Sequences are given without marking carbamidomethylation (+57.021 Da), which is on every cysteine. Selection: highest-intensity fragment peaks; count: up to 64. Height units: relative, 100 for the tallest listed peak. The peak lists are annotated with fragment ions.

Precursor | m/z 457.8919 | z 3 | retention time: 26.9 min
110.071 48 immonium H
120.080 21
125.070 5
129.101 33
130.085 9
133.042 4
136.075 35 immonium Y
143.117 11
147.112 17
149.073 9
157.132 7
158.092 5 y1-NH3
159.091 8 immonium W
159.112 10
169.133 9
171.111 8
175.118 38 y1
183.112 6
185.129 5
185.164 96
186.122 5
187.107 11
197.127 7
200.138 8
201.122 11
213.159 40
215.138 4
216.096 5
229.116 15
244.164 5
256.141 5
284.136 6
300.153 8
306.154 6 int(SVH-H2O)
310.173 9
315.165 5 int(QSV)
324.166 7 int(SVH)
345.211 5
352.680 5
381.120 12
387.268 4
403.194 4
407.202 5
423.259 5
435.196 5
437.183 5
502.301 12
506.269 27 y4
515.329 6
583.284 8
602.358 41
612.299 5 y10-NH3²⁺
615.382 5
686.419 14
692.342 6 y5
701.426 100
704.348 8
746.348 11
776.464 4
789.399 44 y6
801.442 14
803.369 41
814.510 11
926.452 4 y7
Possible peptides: {"MQSVHPWPYAR": "secure"}
Molecular formula: C63H90N18O15S
Precursor error: -1.1 ppm
Share of listed intensity explained: 25%
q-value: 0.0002
Observed mass: 1370.654 Da
Stretches of unproven order: M1-V4, P8-A10

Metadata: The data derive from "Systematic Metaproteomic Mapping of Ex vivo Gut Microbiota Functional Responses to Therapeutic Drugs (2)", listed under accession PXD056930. Experimental condition: organism: human gut metagenome; material: feces (ex vivo cultured gut microbiota). Digestion protease: trypsin. Which instrument and fragmentation? Orbitrap Exploris 480 and HCD.